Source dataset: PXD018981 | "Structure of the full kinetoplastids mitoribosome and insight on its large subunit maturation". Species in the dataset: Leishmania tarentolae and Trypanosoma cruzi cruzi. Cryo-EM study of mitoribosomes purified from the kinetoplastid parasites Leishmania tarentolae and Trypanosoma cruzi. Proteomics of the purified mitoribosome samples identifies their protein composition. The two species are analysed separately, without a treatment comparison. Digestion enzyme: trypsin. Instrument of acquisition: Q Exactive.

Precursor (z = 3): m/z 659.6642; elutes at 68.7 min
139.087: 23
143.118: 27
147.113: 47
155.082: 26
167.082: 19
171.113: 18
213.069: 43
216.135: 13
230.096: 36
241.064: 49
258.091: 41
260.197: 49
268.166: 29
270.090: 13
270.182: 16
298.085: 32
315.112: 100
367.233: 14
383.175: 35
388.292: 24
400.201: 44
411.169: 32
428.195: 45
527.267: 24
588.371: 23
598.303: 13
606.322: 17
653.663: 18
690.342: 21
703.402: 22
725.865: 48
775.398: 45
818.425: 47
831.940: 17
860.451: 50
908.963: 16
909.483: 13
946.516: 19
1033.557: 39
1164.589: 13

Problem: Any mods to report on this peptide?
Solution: Yes, report carbamidomethylation on C1.

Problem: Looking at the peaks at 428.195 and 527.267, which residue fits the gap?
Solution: The separation is 99.072, consistent with valine (V) at residue mass 99.068.

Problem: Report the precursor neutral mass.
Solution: 1975.971 Da, obtained as 3 × (m/z − 1.00728).

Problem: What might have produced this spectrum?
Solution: C[Carbamidomethyl]PGLVATNMSKDDAEKLK
Posterior probability: 0.99

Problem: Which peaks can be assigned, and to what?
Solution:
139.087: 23 ?
143.118: 27 int GL-CO
147.113: 47 y1
155.082: 26 int PG
167.082: 19 ?
171.113: 18 int GL
213.069: 43 ?
216.135: 13 int SK
230.096: 36 a2
241.064: 49 ?
258.091: 41 b2
260.197: 49 y2
268.166: 29 int PGL
270.090: 13 ?
270.182: 16 int GLV
298.085: 32 ?
315.112: 100 b3
367.233: 14 int PGLV
383.175: 35 ?
388.292: 24 y3
400.201: 44 a4
411.169: 32 ?
428.195: 45 b4
527.267: 24 b5
588.371: 23 y5
598.303: 13 b6
606.322: 17 y17+++
653.663: 18 prec-H2O+++
690.342: 21 y12++
703.402: 22 y6
725.865: 48 y13++
775.398: 45 y14++
818.425: 47 y7
831.940: 17 y15++
860.451: 50 y16++
908.963: 16 ?
909.483: 13 ?
946.516: 19 y8
1033.557: 39 y9
1164.589: 13 y10